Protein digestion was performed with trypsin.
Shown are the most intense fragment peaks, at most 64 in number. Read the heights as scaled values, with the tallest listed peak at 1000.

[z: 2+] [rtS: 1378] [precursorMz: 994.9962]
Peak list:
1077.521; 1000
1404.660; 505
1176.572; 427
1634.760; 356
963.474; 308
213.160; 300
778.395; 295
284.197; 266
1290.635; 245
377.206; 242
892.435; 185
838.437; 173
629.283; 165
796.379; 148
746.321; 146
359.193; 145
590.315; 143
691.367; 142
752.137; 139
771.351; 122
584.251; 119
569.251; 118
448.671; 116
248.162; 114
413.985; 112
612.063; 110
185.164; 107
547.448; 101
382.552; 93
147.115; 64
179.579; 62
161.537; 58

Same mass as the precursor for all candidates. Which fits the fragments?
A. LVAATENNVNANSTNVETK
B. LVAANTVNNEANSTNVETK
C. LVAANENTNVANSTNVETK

Option A, LVAATENNVNANSTNVETK.

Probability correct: 99%
Peaks accounted for: 147.115 = y1, 185.164 = a2, 213.160 = b2, 248.162 = y2, 284.197 = b3, 359.193 = y3-H2O, 377.206 = y3, 590.315 = y5, 691.367 = y6, 778.395 = y7, 796.379 = b8-NH3, 892.435 = y8, 963.474 = y9, 1077.521 = y10, 1176.572 = y11, 1290.635 = y12, 1404.660 = y13, 1634.760 = y15